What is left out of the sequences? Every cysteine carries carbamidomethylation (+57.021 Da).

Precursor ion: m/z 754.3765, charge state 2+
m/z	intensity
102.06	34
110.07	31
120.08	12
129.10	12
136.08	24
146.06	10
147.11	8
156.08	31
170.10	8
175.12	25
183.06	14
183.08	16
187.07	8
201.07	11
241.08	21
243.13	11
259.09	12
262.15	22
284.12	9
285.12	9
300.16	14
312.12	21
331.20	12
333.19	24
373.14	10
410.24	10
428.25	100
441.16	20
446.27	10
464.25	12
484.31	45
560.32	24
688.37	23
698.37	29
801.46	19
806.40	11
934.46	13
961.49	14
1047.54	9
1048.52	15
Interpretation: TYANPCQLRAASR, 0.99
Modifications: only the fixed ones | Formula: C62H102N22O20S | Precursor mass error: +1.5 ppm | Protein match: Serine protease HTRA1 (HTRA1, A0A3Q2H9Q8) | Protein's organism: Equus caballus | Order not shown by the fragments: T1-P5, Q7-L8, R9-A10
What each peak is: imm Y (136.08); y1 (175.12); y2 (262.15); y3 (333.19); y5 (560.32); y7 (801.46); y8 (961.49)

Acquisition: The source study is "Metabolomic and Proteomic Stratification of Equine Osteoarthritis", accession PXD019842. organism=Equus caballus. Recorded for this sample: material: synovial fluid; extract: ProteoMiner depleted. Enzyme used for proteolysis: trypsin. Spectra from Q Exactive.